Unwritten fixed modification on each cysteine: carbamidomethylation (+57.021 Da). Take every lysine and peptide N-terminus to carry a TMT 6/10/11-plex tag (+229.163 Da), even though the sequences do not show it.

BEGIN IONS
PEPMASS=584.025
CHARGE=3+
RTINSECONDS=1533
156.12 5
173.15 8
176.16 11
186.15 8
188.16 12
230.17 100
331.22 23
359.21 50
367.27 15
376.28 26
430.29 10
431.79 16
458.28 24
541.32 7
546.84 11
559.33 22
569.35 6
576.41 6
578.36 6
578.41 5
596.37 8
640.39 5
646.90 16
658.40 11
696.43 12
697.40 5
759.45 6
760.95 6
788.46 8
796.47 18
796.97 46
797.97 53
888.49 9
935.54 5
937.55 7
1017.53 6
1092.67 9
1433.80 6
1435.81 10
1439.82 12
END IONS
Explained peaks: y(1) +K 376.28, y(2)²⁺ +K 367.27, y(3)²⁺ +E 431.79, y(5) +TE 1092.67, y(5)²⁺ 546.84, y(6)²⁺ +V 596.37, y(7)²⁺ +T 646.90, y(8)²⁺ +V 696.43, b(1) +E 359.21, b(2) +V 458.28, b(3) +T 559.33, b(4) +V 658.40, b(5) +T 759.45, b(6) +E 888.49, b(7) +E 1017.53, b(3)-H2O 541.32, b(4)-H2O 640.39, a(1) 331.22, a(2) 430.29, cleaved tag 230.17
Sequences that fit:
  EVTVTEEKK (prob. 0.99)
PTMs: only the fixed ones; Chemical formula: C69[13C]12H139N14[15N]3O24; Calculated mass: 1749.0493 Da; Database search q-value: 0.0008; Protein: Titin (Ttn, A2ASS6); Position in protein: 10592-10600; Organism: Mus musculus; Measured neutral mass: 1749.053 Da; Residues the ladder does not order: none

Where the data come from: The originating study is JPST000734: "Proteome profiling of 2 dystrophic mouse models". This one is from Mus musculus. Experimental condition: strain: C57BL/6 background; material: tibialis anterior muscle; health: mixed: healthy and Duchenne muscular dystrophy models; time: 80 weeks of age; multiplexed genotypes: wild type, mdx, mdx52 (3 mice each); fraction: IEF fraction 66. Protein digestion was performed with trypsin. The mass spectrometer used was Q Exactive, with HCD as the fragmentation method.